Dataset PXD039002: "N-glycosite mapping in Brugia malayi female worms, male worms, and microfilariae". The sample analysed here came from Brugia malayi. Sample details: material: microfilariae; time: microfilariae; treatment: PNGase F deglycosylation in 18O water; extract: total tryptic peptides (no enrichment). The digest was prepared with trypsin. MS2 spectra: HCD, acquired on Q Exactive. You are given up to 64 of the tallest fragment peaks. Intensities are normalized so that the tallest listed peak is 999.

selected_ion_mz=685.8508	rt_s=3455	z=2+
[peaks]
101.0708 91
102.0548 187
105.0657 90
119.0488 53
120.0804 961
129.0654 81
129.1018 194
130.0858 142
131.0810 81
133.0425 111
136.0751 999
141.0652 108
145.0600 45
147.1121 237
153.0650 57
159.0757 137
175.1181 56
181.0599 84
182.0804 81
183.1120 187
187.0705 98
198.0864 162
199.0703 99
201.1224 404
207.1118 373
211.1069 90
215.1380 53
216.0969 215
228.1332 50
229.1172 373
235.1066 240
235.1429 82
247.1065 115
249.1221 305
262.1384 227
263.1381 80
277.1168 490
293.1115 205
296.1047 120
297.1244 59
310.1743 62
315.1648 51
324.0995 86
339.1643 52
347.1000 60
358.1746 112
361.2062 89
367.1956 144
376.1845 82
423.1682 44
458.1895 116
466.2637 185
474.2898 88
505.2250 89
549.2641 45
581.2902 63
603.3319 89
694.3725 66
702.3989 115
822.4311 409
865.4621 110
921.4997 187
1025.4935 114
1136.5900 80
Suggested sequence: YASQVGALDVGYK
Confidence: confident, 99%
Elemental formula: C62H95N15O20
Calculated monoisotopic mass: 1369.6878 Da
Precursor error: -0.5 ppm
Matched intensity: 35%
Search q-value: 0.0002
From protein: NADH-ubiquinone oxidoreductase 75 kDa subunit, mitochondrial (Bma-nuo-5, A0A0K0JNQ8)
Location: 534-546
Protein's organism: Brugia malayi
Matched peaks:
y1 147.11
y2 310.17
y3 367.20
y4 466.26
y5 581.29
y6 694.37
y8 822.43
y9 921.50
y11 1136.59
b2 235.11
b5 549.26
y1-H2O 129.10
y1-NH3 130.09
a2 207.11
VGA internal 228.13
SQV internal 315.16
imm(Q) 101.07
imm(Y) 136.08
Further peaks fit a co-eluting peptide: ASGEC(+57.02)YVELVDK [z=2] - b2 159.08, b3 216.10, y2 262.14, y3 361.21, y4 474.29, y5 603.33, y6 702.40, y7 865.46, y8 1025.49